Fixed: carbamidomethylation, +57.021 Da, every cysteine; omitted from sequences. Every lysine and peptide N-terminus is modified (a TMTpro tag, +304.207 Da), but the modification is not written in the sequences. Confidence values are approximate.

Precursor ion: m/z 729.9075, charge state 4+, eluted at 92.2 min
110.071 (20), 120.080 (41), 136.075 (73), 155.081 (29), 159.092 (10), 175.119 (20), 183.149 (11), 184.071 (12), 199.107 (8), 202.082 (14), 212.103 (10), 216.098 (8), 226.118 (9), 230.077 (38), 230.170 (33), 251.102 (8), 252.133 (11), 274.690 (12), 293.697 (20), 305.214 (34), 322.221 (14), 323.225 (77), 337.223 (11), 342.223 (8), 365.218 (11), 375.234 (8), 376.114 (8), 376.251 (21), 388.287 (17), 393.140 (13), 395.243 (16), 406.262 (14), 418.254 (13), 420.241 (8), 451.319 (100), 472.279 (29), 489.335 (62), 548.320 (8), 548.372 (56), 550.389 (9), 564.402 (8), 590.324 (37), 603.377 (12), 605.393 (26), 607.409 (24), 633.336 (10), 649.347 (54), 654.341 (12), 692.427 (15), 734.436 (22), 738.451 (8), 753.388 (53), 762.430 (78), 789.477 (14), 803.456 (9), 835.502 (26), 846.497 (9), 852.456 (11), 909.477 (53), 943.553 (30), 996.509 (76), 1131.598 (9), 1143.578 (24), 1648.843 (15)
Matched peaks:
- y1 +K, 451.319
- y2 +P, 548.372
- y2^2+, 274.690
- y3 +G, 605.393
- y4 +S, 692.427
- y5 +P, 789.477
- y5^2+, 395.243
- y6 +G, 846.497
- y7 +P, 943.553
- y7^2+, 472.279
- b4, 649.347
- b5 +I, 762.430
- b10, 1131.598
- a5, 734.436
- int(GPG), 212.103
- int(GAS), 216.098
- int(PGA), 226.118
- int(GPP), 252.133
- int(PIGP), 365.218
- tag ion, 305.214
Matches:
- GETGIPGASGPIGPGGPPGLPGPSGPK (probable)
PTMs: only the fixed ones; Molecular formula: C118[13C]14H212N30[15N]4O39; Monoisotopic mass: 2915.6002 Da; Mass error: +0.2 ppm; Neutral mass: 2915.601 Da; Stretches of unproven order: G1-G4, P6-G10, P11-L20

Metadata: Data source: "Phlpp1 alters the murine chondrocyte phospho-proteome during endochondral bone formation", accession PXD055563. The biological source of the sample is Mus musculus. Conditions of this sample: material: chondrocytes; extract: total protein (unenriched); fraction: 06. The protease here was trypsin. Data acquired on Orbitrap Fusion Lumos.